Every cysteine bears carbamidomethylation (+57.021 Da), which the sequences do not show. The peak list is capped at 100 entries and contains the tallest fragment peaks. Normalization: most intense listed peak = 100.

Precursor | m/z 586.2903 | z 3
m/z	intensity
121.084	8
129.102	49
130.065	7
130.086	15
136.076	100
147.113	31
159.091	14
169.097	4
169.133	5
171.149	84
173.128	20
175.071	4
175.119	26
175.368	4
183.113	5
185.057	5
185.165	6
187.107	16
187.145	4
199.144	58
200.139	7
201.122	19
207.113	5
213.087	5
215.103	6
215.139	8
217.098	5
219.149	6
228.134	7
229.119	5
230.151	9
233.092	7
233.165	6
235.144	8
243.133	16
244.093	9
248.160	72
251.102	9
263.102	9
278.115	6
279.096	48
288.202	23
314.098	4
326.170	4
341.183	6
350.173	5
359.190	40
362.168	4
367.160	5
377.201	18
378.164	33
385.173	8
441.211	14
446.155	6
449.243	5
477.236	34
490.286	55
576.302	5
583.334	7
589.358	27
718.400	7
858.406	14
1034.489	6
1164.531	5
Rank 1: VVYDVFDSNEVLETK
Assignment confidence: 99%
PTMs: none
Explained intensity: 75%
Bonds covered: 10 of 14
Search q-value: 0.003
Labelled peaks: 129.102 y1-H2O; 130.086 y1-NH3; 136.076 imm. Y; 147.113 y1; 171.149 a2; 187.107 internal DV-CO; 199.144 b2; 201.122 internal EV-CO; 215.103 internal DV; 215.139 internal LE-CO; 229.119 internal EV; 230.151 y2-H2O; 243.133 internal LE; 244.093 internal NE; 248.160 y2; 251.102 internal YD-CO; 263.102 internal FD; 279.096 internal YD; 359.190 y3-H2O; 362.168 internal DVF; 377.201 y3; 378.164 internal VYD; 446.155 internal DSNE; 477.236 b4; 490.286 y4; 576.302 b5; 589.358 y5; 718.400 y6; 1034.489 y9; 1164.531 y10-NH3

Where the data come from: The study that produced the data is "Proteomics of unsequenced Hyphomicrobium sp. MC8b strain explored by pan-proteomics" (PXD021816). Source species: Hyphomicrobium sp. MC8b. Enzyme: trypsin. Mass spectrometer: Q Exactive HF.